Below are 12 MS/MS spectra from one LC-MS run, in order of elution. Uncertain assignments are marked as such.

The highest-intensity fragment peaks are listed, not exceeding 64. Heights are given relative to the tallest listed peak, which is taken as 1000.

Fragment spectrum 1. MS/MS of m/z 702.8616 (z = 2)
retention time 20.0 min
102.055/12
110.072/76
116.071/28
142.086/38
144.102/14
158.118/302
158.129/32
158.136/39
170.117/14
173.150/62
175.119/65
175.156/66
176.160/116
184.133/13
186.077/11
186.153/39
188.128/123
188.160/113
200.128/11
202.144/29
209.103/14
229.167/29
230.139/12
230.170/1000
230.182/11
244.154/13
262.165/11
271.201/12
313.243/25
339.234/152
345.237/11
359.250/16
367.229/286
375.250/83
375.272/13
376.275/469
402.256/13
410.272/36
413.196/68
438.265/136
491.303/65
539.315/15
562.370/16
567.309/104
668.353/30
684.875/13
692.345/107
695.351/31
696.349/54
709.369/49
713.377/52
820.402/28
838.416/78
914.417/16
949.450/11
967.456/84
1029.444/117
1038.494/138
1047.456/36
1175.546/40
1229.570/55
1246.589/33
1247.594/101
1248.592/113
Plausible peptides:
1) [TMT6plex]-HAEEW[Dioxidation]DK[TMT6plex], 90%
Mods: a TMT 6/10/11-plex tag on the N-terminus, dioxidation on W5 and a TMT 6/10/11-plex tag on K7 | Precursor error: -0.0 ppm | Bonds covered: 6 of 6 | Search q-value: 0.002 | Measured neutral mass: 1403.709 Da
Matched peaks: immonium E = 102.055; immonium H = 110.072; whole tag = 230.170; a1 = 339.234; y1-NH3 = 359.250; b1 = 367.229; y1 = 376.275; a2 = 410.272; b2 = 438.265; y2 = 491.303; a3 = 539.315; b3 = 567.309; a4 = 668.353; y3-NH3 = 692.345; b4 = 696.349; y3 = 709.369; y4-H2O = 820.402; y4 = 838.416; b5 = 914.417; y5-H2O = 949.450; y5 = 967.456; b6 = 1029.444; y6 = 1038.494

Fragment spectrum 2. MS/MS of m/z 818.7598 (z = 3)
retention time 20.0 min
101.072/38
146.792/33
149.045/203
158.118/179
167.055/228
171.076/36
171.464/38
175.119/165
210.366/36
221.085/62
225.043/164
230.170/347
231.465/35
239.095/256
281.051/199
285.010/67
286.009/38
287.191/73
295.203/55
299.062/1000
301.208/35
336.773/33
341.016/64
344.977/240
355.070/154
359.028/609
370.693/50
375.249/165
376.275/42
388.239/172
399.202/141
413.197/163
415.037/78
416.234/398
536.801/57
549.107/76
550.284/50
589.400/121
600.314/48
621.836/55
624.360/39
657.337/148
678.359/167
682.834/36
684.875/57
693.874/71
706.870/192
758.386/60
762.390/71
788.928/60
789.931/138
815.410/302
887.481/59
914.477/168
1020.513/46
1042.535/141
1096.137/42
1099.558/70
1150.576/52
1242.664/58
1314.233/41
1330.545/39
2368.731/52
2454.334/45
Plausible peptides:
1) [TMT6plex]-GEP[Oxidation]GATGVQGP[Oxidation]P[Oxidation]GPAGEEGK[TMT6plex]R, 70%
2) another sequence or form, 30%
Measured neutral mass: 2453.258 Da
Matched peaks: immonium Q = 101.072; y1 = 175.119; whole tag = 230.170; b1 = 287.191; y3 2+ = 295.203; a2 = 388.239; b2 = 416.234; y8 2+ = 536.801; y3 = 589.400; y10 2+ = 621.836; b5 = 657.337; y11 2+ = 678.359; y12 2+ = 706.870; b6 = 758.386; y13-NH3 2+ = 762.390; b7 = 815.410; y6-NH3 = 887.481; b8 = 914.477; b9 = 1042.535; b10 = 1099.558; y10 = 1242.664

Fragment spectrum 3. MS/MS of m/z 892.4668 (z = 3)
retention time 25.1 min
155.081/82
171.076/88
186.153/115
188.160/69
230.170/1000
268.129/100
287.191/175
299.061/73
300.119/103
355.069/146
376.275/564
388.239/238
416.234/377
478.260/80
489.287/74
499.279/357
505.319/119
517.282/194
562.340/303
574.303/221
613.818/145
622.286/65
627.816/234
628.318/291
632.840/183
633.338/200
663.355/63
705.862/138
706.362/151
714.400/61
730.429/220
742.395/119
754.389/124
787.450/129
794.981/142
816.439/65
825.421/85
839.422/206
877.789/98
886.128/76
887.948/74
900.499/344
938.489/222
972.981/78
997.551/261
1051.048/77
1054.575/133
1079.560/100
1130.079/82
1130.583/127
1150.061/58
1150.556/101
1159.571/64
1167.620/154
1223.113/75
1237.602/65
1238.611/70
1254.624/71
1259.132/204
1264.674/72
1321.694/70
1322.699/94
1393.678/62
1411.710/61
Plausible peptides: no confident match
Measured neutral mass: 2674.379 Da

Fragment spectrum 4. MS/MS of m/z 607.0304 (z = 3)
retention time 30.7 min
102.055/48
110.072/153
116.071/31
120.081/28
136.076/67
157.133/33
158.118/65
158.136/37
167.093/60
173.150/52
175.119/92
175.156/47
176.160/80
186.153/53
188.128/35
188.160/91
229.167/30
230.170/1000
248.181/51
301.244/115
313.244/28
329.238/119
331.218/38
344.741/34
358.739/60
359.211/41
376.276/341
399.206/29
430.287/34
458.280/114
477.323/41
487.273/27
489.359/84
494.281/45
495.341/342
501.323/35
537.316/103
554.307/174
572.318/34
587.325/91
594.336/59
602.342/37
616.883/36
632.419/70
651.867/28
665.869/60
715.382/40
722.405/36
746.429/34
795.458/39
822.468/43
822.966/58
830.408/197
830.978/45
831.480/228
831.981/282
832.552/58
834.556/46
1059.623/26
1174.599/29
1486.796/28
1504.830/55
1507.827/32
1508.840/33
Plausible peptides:
1) [TMT6plex]-VEEQDK[TMT6plex]E[Methyl]IK[TMT6plex], 90%
Mods: a TMT 6/10/11-plex tag on the N-terminus, a TMT 6/10/11-plex tag on K6, methylation on E7 and a TMT 6/10/11-plex tag on K9 | Precursor error: -0.7 ppm | Bonds covered: 8 of 8 | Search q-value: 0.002 | Measured neutral mass: 1818.069 Da
Matched peaks: immonium E = 102.055; whole tag = 230.170; a1 = 301.244; b1 = 329.238; y1 = 376.276; a2 = 430.287; b2 = 458.280; y2 = 489.359; y4 2+ = 495.341; b3 = 587.325; b6 2+ = 594.336; y6 2+ = 616.883; y3 = 632.419; b7 2+ = 665.869; b4 = 715.382; b8 2+ = 722.405; b5 = 830.408

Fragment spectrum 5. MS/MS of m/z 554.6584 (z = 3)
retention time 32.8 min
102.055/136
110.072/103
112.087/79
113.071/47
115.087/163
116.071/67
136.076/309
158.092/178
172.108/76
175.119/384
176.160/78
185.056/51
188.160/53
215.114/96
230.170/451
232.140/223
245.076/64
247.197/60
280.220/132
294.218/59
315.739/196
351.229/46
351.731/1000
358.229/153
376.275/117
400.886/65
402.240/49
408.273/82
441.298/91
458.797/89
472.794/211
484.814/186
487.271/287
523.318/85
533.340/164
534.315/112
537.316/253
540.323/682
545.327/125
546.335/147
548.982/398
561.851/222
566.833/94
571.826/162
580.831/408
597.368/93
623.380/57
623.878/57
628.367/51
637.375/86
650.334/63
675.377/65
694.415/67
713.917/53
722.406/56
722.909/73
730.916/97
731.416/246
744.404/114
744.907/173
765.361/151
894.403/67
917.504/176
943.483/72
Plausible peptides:
1) [TMT6plex]-K[TMT6plex]DLEESIRGR isolated at M+1, 90%
Mods: a TMT 6/10/11-plex tag on the N-terminus and a TMT 6/10/11-plex tag on K1 | Bonds covered: 9 of 9 | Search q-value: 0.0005 | Measured neutral mass: 1660.953 Da (M+1 peak)
Matched peaks: immonium E = 102.055; immonium R-NH3 = 112.087; y1-NH3 = 158.092; y1 = 175.119; y2-NH3 = 215.114; whole tag = 230.170; y2 = 232.140; b1 2+ = 294.218; b2 2+ = 351.731; b3 2+ = 408.273; b4 2+ = 472.794; b5 2+ = 537.316; b6-H2O 2+ = 571.826; b6 2+ = 580.831; b7-H2O 2+ = 628.367; b7 2+ = 637.375

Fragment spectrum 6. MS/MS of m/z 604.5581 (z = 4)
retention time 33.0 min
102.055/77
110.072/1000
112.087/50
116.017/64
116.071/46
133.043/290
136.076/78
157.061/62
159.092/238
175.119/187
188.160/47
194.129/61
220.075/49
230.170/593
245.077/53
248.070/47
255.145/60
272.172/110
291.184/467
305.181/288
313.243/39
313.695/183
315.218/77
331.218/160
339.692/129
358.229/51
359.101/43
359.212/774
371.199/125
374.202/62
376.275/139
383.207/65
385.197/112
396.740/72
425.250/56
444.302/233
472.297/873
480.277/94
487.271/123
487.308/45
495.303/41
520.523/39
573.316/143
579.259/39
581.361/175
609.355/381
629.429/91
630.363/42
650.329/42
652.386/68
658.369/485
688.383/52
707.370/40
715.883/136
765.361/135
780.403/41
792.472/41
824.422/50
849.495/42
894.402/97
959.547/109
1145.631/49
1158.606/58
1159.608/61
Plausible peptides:
1) [TMT6plex]-EIHC[Carbamidomethyl]SEN[Deamidated]GLWSNEK[TMT6plex]PR, 99%
Mods: a TMT 6/10/11-plex tag on the N-terminus, carbamidomethylation on C4, deamidation on N7 and a TMT 6/10/11-plex tag on K14 | Precursor error: -0.9 ppm | Bonds covered: 13 of 15 | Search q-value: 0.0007 | Measured neutral mass: 2414.203 Da
Matched peaks: immonium E = 102.055; immonium H = 110.072; immonium R-NH3 = 112.087; immonium C(cam) = 133.043; immonium W = 159.092; y1 = 175.119; internal C[Carbamidomethyl]S-CO = 220.075; whole tag = 230.170; internal EN[Deamidated] = 245.077; internal C[Carbamidomethyl]S = 248.070; y2-NH3 = 255.145; y2 = 272.172; b3 2+ = 305.181; y3 2+ = 315.218; a1 = 331.218; b1 = 359.212; b4 2+ = 385.197; a2 = 444.302; b2 = 472.297; y6 2+ = 480.277; internal EK[TMT6plex] = 487.308; y7 2+ = 573.316; b8 2+ = 579.259; a3 = 581.361; b3 = 609.355; y3 = 629.429; y9 2+ = 658.369; internal SNEK[TMT6plex] = 688.383; y10-NH3 2+ = 707.370; y10 2+ = 715.883; y11 2+ = 780.403; y6 = 959.547; y7 = 1145.631

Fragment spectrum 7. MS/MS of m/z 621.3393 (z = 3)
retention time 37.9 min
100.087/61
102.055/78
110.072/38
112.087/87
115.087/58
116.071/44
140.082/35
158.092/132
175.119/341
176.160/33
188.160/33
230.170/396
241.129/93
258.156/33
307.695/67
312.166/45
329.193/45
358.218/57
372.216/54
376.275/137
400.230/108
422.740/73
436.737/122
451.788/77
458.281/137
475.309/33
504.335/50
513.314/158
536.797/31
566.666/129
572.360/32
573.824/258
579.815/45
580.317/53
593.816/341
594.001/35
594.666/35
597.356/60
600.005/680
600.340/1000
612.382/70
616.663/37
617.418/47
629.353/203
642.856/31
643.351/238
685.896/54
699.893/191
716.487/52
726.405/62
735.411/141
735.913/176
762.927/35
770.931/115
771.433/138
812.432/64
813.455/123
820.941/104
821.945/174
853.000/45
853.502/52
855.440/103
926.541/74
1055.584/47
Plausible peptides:
1) [TMT6plex]-K[Succinyl]REELSNVLAAM[Oxidation]R, 90%
Mods: a TMT 6/10/11-plex tag on the N-terminus, succinylation on K1 and oxidation on M12 | Precursor error: +1.6 ppm | Bonds covered: 11 of 12 | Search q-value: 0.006 | Measured neutral mass: 1860.996 Da
Matched peaks: immonium E = 102.055; immonium R-NH3 = 112.087; y1-NH3 = 158.092; y1 = 175.119; whole tag = 230.170; y2-CH4SO = 258.156; b2 2+ = 307.695; y3-CH4SO = 329.193; b3 2+ = 372.216; y4-CH4SO = 400.230; b4 2+ = 436.737; b1 = 458.281; y5-CH4SO = 513.314; b6 2+ = 536.797; b7 2+ = 593.816; b2-NH3 = 597.356; precursor-CH4SO 3+ = 600.005; precursor-CH4SO 3+ isotope = 600.340; y6-CH4SO = 612.382; b8 2+ = 643.351; b9 2+ = 699.893; b3-NH3 = 726.405; b10 2+ = 735.411; b10 2+ isotope = 735.913; b11 2+ = 770.931; b11 2+ isotope = 771.433; y8-CH4SO = 813.455; b4-NH3 = 855.440; y9-CH4SO = 926.541; y10-CH4SO = 1055.584

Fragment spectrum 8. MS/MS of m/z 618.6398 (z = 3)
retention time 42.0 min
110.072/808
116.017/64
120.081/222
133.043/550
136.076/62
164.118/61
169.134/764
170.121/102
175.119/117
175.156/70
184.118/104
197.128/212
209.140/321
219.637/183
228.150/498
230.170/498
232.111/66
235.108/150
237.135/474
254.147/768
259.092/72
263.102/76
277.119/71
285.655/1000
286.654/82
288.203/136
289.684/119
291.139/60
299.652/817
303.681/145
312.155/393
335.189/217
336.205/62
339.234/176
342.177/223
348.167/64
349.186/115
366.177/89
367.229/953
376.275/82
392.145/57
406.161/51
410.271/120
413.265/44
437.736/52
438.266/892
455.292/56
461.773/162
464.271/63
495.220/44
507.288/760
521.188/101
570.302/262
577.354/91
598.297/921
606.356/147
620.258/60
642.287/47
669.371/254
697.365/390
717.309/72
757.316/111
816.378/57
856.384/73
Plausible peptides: unknown
Measured neutral mass: 1852.898 Da

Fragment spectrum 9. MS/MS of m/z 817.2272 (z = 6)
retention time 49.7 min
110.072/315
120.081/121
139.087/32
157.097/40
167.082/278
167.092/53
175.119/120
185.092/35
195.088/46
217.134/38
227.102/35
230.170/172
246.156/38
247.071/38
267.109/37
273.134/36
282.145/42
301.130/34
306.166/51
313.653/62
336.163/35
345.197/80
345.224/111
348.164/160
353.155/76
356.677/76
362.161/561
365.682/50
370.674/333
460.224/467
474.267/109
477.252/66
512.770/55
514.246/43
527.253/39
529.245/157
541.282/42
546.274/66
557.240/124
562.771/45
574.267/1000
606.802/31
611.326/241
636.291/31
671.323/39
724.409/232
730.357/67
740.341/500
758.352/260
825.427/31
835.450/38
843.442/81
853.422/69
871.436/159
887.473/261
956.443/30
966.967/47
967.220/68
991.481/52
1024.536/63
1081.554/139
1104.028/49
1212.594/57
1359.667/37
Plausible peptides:
1) [TMT6plex]-DDNPSLPPFERPEAEAM[Oxidation]C[Carbamidomethyl]TSFK[TMT6plex]ENPTTFMGHYLHEVAR isolated at M+3, 50%
2) [TMT6plex]-DDNPSLPPFERPEAEAM[Oxidation]C[Carbamidomethyl]TSFK[TMT6plex]EN[Deamidated]PTTFMGHYLHEVAR isolated at M+2, 10%
3) [TMT6plex]-DDNPSLP[Oxidation]PFERPEAEAMC[Carbamidomethyl]TSFK[TMT6plex]ENPTTFMGHYLHEVAR isolated at M+3, 10%
4) [TMT6plex]-DDNPSLPP[Oxidation]FERPEAEAMC[Carbamidomethyl]TSFK[TMT6plex]ENPTTFMGHYLHEVAR isolated at M+3, 10%
5) another sequence or form, 20%
Measured neutral mass: 4897.320 Da (M+3 peak)
Matched peaks for the first candidate: immonium H = 110.072; immonium F = 120.081; internal PS-CO = 157.097; internal PS-H2O = 167.082; internal GH-CO = 167.092; y1 = 175.119; internal PS = 185.092; internal GH = 195.088; internal PE = 227.102; whole tag = 230.170; y2 = 246.156; internal HE = 267.109; internal HY-CO = 273.134; internal HY = 301.130; y5 2+ = 306.166; b1 = 345.197; y3 = 345.224; b2 = 460.224; y4 = 474.267; y8 2+ = 512.770; y9 2+ = 541.282; a3 = 546.274; b3-NH3 = 557.240; b3 = 574.267; y10 2+ = 606.802; y5 = 611.326; b4 = 671.323; y6 = 724.409; a5 = 730.357; b5-H2O = 740.341; b5 = 758.352; a6 = 843.442; b6-H2O = 853.422; b6 = 871.436; y7 = 887.473; y23 3+ = 991.481; y8 = 1024.536; y9 = 1081.554; y11 = 1359.667

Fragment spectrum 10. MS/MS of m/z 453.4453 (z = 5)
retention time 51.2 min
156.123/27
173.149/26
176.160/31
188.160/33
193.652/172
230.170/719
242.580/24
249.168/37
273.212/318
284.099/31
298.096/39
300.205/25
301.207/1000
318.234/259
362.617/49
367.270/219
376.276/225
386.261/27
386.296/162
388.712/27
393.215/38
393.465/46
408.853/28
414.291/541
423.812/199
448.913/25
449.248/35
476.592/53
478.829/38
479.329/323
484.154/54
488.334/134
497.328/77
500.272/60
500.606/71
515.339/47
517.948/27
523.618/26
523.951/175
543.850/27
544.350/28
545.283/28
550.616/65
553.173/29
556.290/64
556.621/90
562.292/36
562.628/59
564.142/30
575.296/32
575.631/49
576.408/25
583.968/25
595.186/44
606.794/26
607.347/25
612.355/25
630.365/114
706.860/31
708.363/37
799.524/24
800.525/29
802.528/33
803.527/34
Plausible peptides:
1) [TMT6plex]-AITDAAM[Oxidation]MAEELK[TMT6plex]K[TMT6plex] and a calcium ion in place of two protons (+37.947 Da), position not fixed by the fragments, 45%
2) [TMT6plex]-AITDAAMM[Oxidation]AEELK[TMT6plex]K[TMT6plex] with a calcium ion in place of two protons (+37.947 Da); the site is not settled, 45%
Localization is not certain.
Measured neutral mass: 2262.190 Da
Matched peaks for the first candidate: whole tag = 230.170; a1 = 273.212; b1 = 301.207; y2 2+ = 367.270; y1 = 376.276; a2 = 386.296; b2 = 414.291; y3 2+ = 423.812; y7 3+ = 448.913; y7 3+ isotope = 449.248; y4-H2O 2+ = 479.329; y4 2+ = 488.334; b3-H2O = 497.328; b3 = 515.339; y10 3+ = 545.283; y6 2+ = 607.347; b4-H2O = 612.355; b4 = 630.365

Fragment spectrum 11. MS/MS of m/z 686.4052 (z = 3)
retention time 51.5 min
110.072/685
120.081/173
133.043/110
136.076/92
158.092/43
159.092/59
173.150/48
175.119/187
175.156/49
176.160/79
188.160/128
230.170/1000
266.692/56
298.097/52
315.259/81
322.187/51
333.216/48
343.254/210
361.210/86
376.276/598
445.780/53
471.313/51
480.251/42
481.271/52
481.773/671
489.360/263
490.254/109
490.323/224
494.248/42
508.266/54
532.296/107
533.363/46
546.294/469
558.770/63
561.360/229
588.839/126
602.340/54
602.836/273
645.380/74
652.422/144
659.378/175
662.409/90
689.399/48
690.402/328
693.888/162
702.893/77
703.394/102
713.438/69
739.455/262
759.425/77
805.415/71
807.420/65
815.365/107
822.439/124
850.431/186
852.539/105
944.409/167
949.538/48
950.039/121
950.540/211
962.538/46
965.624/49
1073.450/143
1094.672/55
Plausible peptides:
1) [TMT6plex]-MEK[TMT6plex]DELLSYIK[TMT6plex] isolated at M+1, 99%
Mods: a TMT 6/10/11-plex tag on the N-terminus, a TMT 6/10/11-plex tag on K3 and a TMT 6/10/11-plex tag on K11 | Bonds covered: 9 of 10 | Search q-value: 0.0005 | Measured neutral mass: 2056.194 Da (M+1 peak)
Matched peaks: immonium Y = 136.076; whole tag = 230.170; a1 = 333.216; b1 = 361.210; y1 = 376.276; b4 2+ = 481.773; y2 = 489.360; b2 = 490.254; b5 2+ = 546.294; b6 2+ = 602.836; y3 = 652.422; b7 2+ = 659.378; b8-H2O 2+ = 693.888; b8 2+ = 702.893; b8 2+ isotope = 703.394; y4 = 739.455; y5 = 852.539; b4 = 962.538; y6 = 965.624; y7 = 1094.672

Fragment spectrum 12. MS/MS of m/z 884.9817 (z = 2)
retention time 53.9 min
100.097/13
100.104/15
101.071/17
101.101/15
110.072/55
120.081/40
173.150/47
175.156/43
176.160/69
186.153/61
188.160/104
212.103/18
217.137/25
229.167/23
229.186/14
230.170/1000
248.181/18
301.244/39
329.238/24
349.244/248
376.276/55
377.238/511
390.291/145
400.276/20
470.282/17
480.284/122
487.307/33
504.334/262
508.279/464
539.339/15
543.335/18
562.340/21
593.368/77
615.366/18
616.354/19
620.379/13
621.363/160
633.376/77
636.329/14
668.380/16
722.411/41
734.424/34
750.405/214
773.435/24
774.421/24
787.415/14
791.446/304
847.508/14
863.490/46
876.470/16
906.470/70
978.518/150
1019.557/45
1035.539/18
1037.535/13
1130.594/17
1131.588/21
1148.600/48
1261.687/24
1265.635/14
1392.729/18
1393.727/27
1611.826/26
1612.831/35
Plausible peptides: no peptide assigned
Measured neutral mass: 1767.949 Da

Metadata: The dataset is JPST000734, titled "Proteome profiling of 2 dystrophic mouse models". Organism of origin: Mus musculus. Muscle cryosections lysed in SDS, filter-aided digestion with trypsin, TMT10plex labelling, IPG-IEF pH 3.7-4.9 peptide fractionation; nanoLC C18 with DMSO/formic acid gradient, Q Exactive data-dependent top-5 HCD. Proteins were subjected to digestion with trypsin. For these measurements the instrument was Q Exactive and fragmentation was done by HCD.